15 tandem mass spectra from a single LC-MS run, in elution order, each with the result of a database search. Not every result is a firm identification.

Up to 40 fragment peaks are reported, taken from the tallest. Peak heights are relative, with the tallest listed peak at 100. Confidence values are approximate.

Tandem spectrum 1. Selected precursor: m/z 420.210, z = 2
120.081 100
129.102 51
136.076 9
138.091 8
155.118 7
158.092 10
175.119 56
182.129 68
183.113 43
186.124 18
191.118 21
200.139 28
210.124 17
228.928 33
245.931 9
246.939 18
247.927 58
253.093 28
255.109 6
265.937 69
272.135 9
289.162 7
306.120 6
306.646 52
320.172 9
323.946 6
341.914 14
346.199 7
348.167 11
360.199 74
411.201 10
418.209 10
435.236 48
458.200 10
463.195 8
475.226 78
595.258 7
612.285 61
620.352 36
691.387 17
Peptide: QVHDANR (very high)
Chemical formula: C33H54N14O12
Monoisotopic mass: 838.4046 Da
Measured neutral mass: 838.405 Da
Fragment matches: {"y4": 475.226, "y3": 360.199, "y5": 612.285, "y1": 175.119, "y5²⁺": 306.646, "a2": 200.139, "b2-H2O": 210.124, "b3-NH3": 348.167, "precursor-H2O²⁺": 411.201, "y1-NH3": 158.092, "y4-NH3": 458.200, "y2-NH3": 272.135, "b4-NH3": 463.195, "y2": 289.162, "y5-NH3": 595.258}

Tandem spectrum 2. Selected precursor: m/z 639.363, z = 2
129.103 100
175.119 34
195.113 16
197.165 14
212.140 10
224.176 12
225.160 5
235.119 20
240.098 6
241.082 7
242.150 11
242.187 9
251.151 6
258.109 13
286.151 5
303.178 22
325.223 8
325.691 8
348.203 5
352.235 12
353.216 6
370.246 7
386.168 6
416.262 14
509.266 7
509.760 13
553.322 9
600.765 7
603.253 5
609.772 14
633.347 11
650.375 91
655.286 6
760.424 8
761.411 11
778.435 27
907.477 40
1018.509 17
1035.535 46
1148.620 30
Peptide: KLQEQPHIQR with an M+1 precursor (very high)
Chemical formula: C55H93N19O16
Monoisotopic mass: 1275.7048 Da
Measured neutral mass: 1276.711 Da (M+1 peak)
Fragment matches: {"y5": 650.375, "y8": 1035.535, "y7": 907.477, "y1": 175.119, "y9": 1148.620, "y6": 778.435, "y2": 303.178, "PH internal": 235.119, "y8-NH3": 1018.509, "y3": 416.262, "QE internal": 258.109, "y8-NH3²⁺": 509.760, "b2-H2O": 224.176, "b3-H2O": 352.235, "LQ internal": 242.150, "y5-NH3": 633.347, "y6-NH3": 761.411, "y4": 553.322, "b2": 242.187, "y5²⁺": 325.691, "y8-H2O²⁺": 509.266, "b3": 370.246, "QE-H2O internal": 240.098, "QEQ internal": 386.168, "HI internal": 251.151, "b3-NH3": 353.216, "b2-NH3": 225.160, "PHI internal": 348.203, "y2-NH3": 286.151}

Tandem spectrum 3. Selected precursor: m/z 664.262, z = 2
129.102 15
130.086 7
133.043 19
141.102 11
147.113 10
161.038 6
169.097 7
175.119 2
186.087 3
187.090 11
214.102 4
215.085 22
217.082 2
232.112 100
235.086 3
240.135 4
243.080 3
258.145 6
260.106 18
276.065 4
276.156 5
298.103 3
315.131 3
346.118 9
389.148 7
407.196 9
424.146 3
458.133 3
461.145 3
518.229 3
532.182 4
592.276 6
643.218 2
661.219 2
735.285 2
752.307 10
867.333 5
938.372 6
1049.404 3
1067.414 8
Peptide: C(cam)VEADC(cam)GQMEK with an M+1 precursor (very high)
Chemical formula: C50H83N15O21S3
Monoisotopic mass: 1325.5050 Da
Measured neutral mass: 1326.509 Da (M+1 peak)
Fragment matches: {"a2": 232.112, "a1": 133.043, "b2": 260.106, "y1-H2O": 129.102, "y1": 147.113, "y6": 752.307, "y3": 407.196, "C(cam)GQ internal": 346.118, "y9": 1067.414, "y1-NH3": 130.086, "b3": 389.148, "y8": 938.372, "y2-H2O": 258.145, "y5": 592.276, "y2": 276.156, "y7": 867.333, "DC(cam) internal": 276.065, "DC(cam)GQ internal": 461.145, "y9-H2O": 1049.404, "y4-NH3": 518.229, "GQ internal": 186.087, "y6-NH3": 735.285}

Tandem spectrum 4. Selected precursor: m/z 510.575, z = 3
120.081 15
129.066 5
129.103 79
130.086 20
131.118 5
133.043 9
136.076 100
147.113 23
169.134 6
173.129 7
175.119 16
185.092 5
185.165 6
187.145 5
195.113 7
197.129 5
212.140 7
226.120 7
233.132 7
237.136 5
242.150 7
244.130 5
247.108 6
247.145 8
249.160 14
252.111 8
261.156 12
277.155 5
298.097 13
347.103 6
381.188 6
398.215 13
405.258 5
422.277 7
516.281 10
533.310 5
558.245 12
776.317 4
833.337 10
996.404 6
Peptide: KYLQYGSMC(cam)HNK with an M+1 precursor (very high)
Chemical formula: C66H101N19O19S2
Monoisotopic mass: 1527.6963 Da
Measured neutral mass: 1528.703 Da (M+1 peak)
Fragment matches: {"imm. Y": 136.076, "y1-H2O": 129.103, "y1": 147.113, "y1-NH3": 130.086, "YL-CO internal": 249.160, "C(cam)H internal": 298.097, "y3": 398.215, "y2": 261.156, "y4": 558.245, "y7": 833.337, "b4-NH3": 516.281, "imm. C(cam)": 133.043, "HN internal": 252.111, "LQ internal": 242.150, "y8": 996.404, "y3-NH3": 381.188, "y2-NH3": 244.130, "b4": 533.310, "YL internal": 277.155, "y6": 776.317}

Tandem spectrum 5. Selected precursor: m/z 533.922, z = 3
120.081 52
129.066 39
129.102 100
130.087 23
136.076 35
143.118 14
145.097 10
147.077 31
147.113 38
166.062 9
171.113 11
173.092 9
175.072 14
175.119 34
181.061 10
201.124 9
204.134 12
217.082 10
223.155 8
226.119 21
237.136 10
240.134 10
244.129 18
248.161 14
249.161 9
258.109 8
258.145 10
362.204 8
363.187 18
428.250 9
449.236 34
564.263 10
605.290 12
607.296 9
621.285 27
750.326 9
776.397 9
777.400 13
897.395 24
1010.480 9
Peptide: SSTADKIFEGN(deam)SNTK (high) / SSTADKIFEGNSN(deam)TK (very low)
Chemical formula: C66H106N18O28
Monoisotopic mass: 1598.7424 Da
Measured neutral mass: 1598.744 Da
Fragment matches (top candidate): {"y1-H2O": 129.102, "imm. F": 120.081, "y1": 147.113, "y4": 449.236, "a2": 147.077, "y6": 621.285, "y8": 897.395, "y1-NH3": 130.087, "DK internal": 244.129, "y2": 248.161, "b2": 175.072, "y5": 564.263, "y9": 1010.480, "y7": 750.326, "y3-NH3²⁺": 173.092, "ADKI internal": 428.250, "b3-H2O": 258.109, "y3": 362.204}

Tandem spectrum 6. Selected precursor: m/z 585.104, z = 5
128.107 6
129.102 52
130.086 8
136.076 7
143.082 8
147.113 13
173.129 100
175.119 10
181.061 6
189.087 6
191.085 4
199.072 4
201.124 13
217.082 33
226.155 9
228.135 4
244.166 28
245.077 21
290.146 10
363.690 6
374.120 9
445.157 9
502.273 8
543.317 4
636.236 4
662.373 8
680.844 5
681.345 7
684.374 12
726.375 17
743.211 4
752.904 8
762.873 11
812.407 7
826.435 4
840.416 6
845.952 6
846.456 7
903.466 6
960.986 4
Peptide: SLDEEAVKKDN(deam)SVHWERPQKPTTPK with an M+1 precursor (high)
Chemical formula: C127H202N36O43
Monoisotopic mass: 2919.4726 Da
Measured neutral mass: 2920.484 Da (M+1 peak)
Fragment matches: {"a2": 173.129, "y1-H2O": 129.102, "DE-CO internal": 217.082, "y2": 244.166, "DE internal": 245.077, "y1": 147.113, "b2": 201.124, "y11²⁺": 684.374, "y2-H2O": 226.155, "DEE internal": 374.120, "DEEA internal": 445.157, "y12³⁺": 502.273, "y1-NH3": 130.086, "y12²⁺": 752.904, "y14²⁺ M+1": 846.456, "y15²⁺": 903.466, "y14²⁺": 845.952, "y5": 543.317, "y16²⁺": 960.986}

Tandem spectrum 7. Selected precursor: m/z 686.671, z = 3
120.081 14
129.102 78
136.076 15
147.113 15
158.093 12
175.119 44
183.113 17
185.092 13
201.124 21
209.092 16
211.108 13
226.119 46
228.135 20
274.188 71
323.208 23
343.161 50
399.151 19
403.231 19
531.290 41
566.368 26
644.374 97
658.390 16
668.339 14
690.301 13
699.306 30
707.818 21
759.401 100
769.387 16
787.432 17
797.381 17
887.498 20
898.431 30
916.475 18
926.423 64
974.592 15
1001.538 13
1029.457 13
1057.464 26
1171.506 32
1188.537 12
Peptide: ETEGLRE(-h2o)EMNKDLQEVR (very low) / ET(-h2o)EGLREEMNKDLQEVR (very low) / ETEGLREE(-h2o)MNKDLQEVR (very low) / E(-h2o)TEGLREEMNKDLQEVR (very low)
Measured neutral mass: 2056.991 Da
Fragment matches (top candidate): {"y6": 759.401, "y5": 644.374, "y2": 274.188, "b8": 926.423, "y1": 175.119, "y4": 531.290, "b10": 1171.506, "b12-NH3²⁺": 699.306, "a8": 898.431, "b9": 1057.464, "b12²⁺": 707.818, "y7": 887.498, "y3": 403.231, "b4-H2O": 399.151, "b7": 797.381, "a7": 769.387, "b6-H2O": 668.339, "y8": 1001.538, "y1-NH3": 158.093}

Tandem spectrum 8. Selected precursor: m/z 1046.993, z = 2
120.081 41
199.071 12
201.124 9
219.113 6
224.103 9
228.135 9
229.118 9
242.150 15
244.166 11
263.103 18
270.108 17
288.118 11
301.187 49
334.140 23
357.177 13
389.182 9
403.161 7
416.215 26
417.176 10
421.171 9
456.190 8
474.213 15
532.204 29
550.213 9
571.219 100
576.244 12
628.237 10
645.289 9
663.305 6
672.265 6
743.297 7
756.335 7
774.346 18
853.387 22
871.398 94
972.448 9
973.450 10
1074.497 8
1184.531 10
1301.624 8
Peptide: ESAFDLQVQTTPPTC(cam)DGPK with an M+2 precursor (very high)
Chemical formula: C89H139N23O33S
Monoisotopic mass: 2089.9626 Da
Measured neutral mass: 2091.971 Da (M+2 peak)
Fragment matches: {"PPTC(cam)D internal": 571.219, "y8": 871.398, "y3": 301.187, "imm. F": 120.081, "b5-H2O": 532.204, "y4": 416.215, "AFD internal": 334.140, "y8-H2O": 853.387, "y7": 774.346, "FD internal": 263.103, "b3-H2O": 270.108, "LQ internal": 242.150, "DLQ internal": 357.177, "b2-H2O": 199.071, "y5": 576.244, "b3": 288.118, "y2": 244.166, "PPTC(cam)DG internal": 628.237, "y11-NH3": 1184.531, "b4-H2O": 417.176, "y9 M+1": 973.450, "y9": 972.448, "b6-H2O": 645.289, "b5": 550.213, "DL internal": 229.118, "SAFD internal": 421.171, "DL-CO internal": 201.124, "QV internal": 228.135, "PPTC(cam) internal": 456.190, "y7-H2O": 756.335, "b6": 663.305, "AF internal": 219.113}

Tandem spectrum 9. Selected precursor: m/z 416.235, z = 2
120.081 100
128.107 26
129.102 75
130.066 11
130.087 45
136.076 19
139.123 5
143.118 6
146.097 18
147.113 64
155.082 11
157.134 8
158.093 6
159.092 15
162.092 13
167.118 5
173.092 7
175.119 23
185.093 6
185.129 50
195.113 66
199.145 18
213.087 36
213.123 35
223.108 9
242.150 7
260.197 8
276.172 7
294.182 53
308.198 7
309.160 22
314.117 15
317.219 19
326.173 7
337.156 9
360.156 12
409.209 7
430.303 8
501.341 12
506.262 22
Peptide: (+26)-VSLPDFK (high)
Monoisotopic mass: 830.4538 Da
Measured neutral mass: 830.455 Da
Fragment matches: {"imm. F": 120.081, "y1-H2O": 129.102, "b2-H2O": 195.113, "y1": 147.113, "y2": 294.182, "a2": 185.129, "y1-NH3": 130.087, "PD internal": 213.087, "b2": 213.123, "y4": 506.262, "PDF internal": 360.156, "y3": 409.209, "y2-H2O": 276.172, "b3-H2O": 308.198, "LPD internal": 326.173, "PD-CO internal": 185.093}

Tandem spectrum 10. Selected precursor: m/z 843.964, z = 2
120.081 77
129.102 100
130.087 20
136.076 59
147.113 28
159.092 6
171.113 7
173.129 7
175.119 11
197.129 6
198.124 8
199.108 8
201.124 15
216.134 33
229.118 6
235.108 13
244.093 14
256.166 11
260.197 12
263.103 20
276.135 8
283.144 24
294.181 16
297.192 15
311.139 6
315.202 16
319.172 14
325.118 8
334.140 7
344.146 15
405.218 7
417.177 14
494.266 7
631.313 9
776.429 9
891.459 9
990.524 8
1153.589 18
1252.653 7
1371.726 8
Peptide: SKVTFQLTYEEVLK with an M+2 precursor (moderate)
Measured neutral mass: 1685.913 Da (M+2 peak)
Fragment matches: {"y1-H2O": 129.102, "imm. F": 120.081, "imm. Y": 136.076, "b2": 216.134, "y1": 147.113, "y1-NH3": 130.087, "b3": 315.202, "VT internal": 201.124, "b3-H2O": 297.192, "y2": 260.197, "b2-NH3": 199.108, "FQ internal": 276.135, "b2-H2O": 198.124, "VT-CO internal": 173.129, "y10-NH3": 1252.653, "EV internal": 229.118}

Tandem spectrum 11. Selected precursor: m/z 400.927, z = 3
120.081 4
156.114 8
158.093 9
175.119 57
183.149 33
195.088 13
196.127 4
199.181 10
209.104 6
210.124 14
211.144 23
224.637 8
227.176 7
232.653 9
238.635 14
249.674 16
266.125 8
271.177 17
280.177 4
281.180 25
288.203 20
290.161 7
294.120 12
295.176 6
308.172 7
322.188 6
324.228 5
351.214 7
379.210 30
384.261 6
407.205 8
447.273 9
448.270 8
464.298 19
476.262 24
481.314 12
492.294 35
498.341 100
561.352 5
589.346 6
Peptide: LAHGLPLPLLR with an M+1 precursor (very high)
Chemical formula: C57H98N16O12
Monoisotopic mass: 1198.7550 Da
Measured neutral mass: 1199.759 Da (M+1 peak)
Fragment matches: {"y4": 498.341, "y1": 175.119, "b5": 492.294, "LP-CO internal": 183.149, "b4": 379.210, "LP internal": 211.144, "y2": 288.203, "a5": 464.298, "y2-NH3": 271.177, "y4²⁺": 249.674, "HG internal": 195.088, "y4-NH3": 481.314, "LL-CO internal": 199.181, "y1-NH3": 158.093, "AHG internal": 266.125, "HGL internal": 308.172, "a4": 351.214, "LL internal": 227.176, "b6": 589.346, "y3-NH3": 384.261, "b3": 322.188, "AH internal": 209.104, "b6²⁺": 295.176, "LPL internal": 324.228, "a6": 561.352}

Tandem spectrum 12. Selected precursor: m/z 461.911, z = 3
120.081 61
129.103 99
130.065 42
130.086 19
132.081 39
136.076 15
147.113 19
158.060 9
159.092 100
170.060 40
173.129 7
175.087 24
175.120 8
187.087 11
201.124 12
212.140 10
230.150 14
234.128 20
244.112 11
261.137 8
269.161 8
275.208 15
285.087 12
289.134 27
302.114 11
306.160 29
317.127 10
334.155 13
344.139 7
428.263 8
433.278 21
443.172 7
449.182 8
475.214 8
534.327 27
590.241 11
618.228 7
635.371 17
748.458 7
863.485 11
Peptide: WFWDLTTGTKK with an M+1 precursor (very high)
Chemical formula: C67H95N15O17
Monoisotopic mass: 1381.7030 Da
Measured neutral mass: 1382.711 Da (M+1 peak)
Fragment matches: {"imm. W": 159.092, "y1-H2O": 129.103, "imm. F": 120.081, "a2": 306.160, "y5": 534.327, "y4": 433.278, "y1": 147.113, "y1-NH3": 130.086, "y6": 635.371, "y2": 275.208, "TK internal": 230.150, "b2": 334.155, "y8": 863.485, "WD internal": 302.114, "TK-H2O internal": 212.140, "FWD internal": 449.182, "y7": 748.458}

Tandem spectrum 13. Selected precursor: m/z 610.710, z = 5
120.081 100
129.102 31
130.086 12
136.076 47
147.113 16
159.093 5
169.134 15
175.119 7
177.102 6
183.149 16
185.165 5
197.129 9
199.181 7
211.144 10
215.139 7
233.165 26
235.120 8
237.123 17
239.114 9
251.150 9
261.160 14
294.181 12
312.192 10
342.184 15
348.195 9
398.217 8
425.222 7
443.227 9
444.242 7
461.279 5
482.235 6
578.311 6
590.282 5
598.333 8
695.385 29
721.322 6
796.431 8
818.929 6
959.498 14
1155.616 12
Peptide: MPITYDN(deam)GFLFIHTDKPVYTPHQSVK (high)
Chemical formula: C142H209N33O40S
Monoisotopic mass: 3048.5055 Da
Measured neutral mass: 3048.514 Da
Fragment matches: {"imm. F": 120.081, "imm. Y": 136.076, "y1-H2O": 129.102, "y6": 695.385, "FL-CO internal": 233.165, "PI-CO internal": 183.149, "y1": 147.113, "b3": 342.184, "PV-CO internal": 169.134, "FL internal": 261.160, "y8": 959.498, "y1-NH3": 130.086, "PIT-H2O internal": 294.181, "y10": 1155.616, "PIT internal": 312.192, "PI internal": 211.144, "b4": 443.227, "IH internal": 251.150, "y6²⁺": 348.195, "PV internal": 197.129, "HT internal": 239.114, "y5": 598.333, "y7": 796.431, "FIH internal": 398.217, "PH internal": 235.120, "b4-H2O": 425.222, "IT internal": 215.139, "y4-NH3": 444.242, "y14²⁺": 818.929, "y10²⁺": 578.311, "HTDK internal": 482.235, "b6": 721.322, "PITYD internal": 590.282, "y4": 461.279}

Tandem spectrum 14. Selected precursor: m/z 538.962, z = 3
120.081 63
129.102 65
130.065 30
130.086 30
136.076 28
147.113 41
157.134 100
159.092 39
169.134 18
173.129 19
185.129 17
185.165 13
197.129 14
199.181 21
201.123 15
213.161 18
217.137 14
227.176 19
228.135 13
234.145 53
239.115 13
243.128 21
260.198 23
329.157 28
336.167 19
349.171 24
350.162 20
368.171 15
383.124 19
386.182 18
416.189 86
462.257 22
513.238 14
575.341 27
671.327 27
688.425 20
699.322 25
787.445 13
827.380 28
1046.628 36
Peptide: RGDSPWQVILLDSK with an M+1 precursor (very high)
Chemical formula: C72H116N20O22
Monoisotopic mass: 1612.8573 Da
Measured neutral mass: 1613.864 Da (M+1 peak)
Fragment matches: {"b4": 416.189, "y1-H2O": 129.102, "y2": 234.145, "y1": 147.113, "imm. W": 159.092, "y1-NH3": 130.086, "b3": 329.157, "b7": 827.380, "y5": 575.341, "a6": 671.327, "b6": 699.322, "y3": 349.171, "y4": 462.257, "IL-CO internal": 199.181, "b6²⁺": 350.162, "y6": 688.425, "IL internal": 227.176, "VI internal": 213.161, "b5": 513.238, "VI-CO internal": 185.165, "QV internal": 228.135}

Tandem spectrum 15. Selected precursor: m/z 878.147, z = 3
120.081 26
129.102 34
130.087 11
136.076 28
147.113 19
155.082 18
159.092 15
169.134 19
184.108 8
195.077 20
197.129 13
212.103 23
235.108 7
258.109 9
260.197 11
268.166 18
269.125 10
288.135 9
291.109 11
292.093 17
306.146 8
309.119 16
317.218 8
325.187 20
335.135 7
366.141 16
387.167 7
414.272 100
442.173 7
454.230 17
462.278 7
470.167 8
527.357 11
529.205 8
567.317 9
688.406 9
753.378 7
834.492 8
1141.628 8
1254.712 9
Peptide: NPNGYAFSLPVQELADKFIIPGLK with an M+1 precursor (high)
Chemical formula: C124H191N29O34
Monoisotopic mass: 2630.4108 Da
Measured neutral mass: 2631.419 Da (M+1 peak)
Fragment matches: {"y4": 414.272, "y1-H2O": 129.102, "imm. Y": 136.076, "imm. F": 120.081, "b2": 212.103, "b2-NH3": 195.077, "PVQ internal": 325.187, "y1": 147.113, "PV-CO internal": 169.134, "PG internal": 155.082, "IPG internal": 268.166, "PVQE internal": 454.230, "b3-NH3": 309.119, "b4-NH3": 366.141, "PV internal": 197.129, "y1-NH3": 130.087, "y5": 527.357, "y2": 260.197, "PNG internal": 269.125, "QE internal": 258.109, "AFS-H2O internal": 288.135, "PVQEL internal": 567.317, "y15²⁺": 834.492, "y3": 317.218, "b5-NH3": 529.205, "AFS internal": 306.146, "a2": 184.108, "NGY internal": 335.135, "YA internal": 235.108}

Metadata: Peptides were generated by digestion with trypsin. MS2 spectra: HCD, acquired on Q Exactive.